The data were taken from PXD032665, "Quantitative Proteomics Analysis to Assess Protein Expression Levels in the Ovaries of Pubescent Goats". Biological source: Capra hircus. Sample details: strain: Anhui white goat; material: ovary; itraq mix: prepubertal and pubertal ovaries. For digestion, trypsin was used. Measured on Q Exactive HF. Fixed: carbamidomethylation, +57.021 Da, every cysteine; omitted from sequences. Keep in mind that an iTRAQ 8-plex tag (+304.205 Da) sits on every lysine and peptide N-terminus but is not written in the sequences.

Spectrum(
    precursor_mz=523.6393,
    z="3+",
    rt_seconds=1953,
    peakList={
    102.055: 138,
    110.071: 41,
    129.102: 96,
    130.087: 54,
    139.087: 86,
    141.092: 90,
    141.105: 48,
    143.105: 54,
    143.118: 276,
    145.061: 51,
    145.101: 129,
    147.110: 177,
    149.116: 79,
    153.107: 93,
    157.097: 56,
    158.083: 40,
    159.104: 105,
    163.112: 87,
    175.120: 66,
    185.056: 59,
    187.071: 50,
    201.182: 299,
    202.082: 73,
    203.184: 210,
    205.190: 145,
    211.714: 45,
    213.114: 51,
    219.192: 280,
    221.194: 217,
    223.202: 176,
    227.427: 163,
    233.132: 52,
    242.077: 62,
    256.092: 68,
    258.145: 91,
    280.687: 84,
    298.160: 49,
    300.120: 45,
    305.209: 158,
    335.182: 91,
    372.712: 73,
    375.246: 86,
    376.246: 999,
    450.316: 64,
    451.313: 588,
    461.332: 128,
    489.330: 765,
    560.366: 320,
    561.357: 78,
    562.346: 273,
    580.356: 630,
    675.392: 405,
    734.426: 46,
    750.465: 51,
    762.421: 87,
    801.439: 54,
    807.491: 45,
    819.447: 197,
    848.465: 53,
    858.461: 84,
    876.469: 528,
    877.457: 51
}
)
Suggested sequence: ALADSGGIEK
P(correct): 0.99
Modified residues: only the fixed ones
Molecular formula: C54[13C]14H117N17[15N]2O22
Share of listed intensity explained: 58%
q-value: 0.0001
Protein: Plakophilin 4 (PKP4, A0A452F4V1)
Precursor neutral mass: 1567.896 Da
Peak labels: y1 451.313, y2 580.356, y4 750.465, y5 807.491, b1 376.246, b2 489.330, b3 560.366, b4 675.392, b5 762.421, b6 819.447, b7 876.469, y2-H2O 562.346, b6-H2O 801.439, b7-H2O 858.461, a2 461.332, a5 734.426, a7 848.465, int SG 145.061, int AD 187.071, int SGG 202.082, imm. E 102.055, whole tag 305.209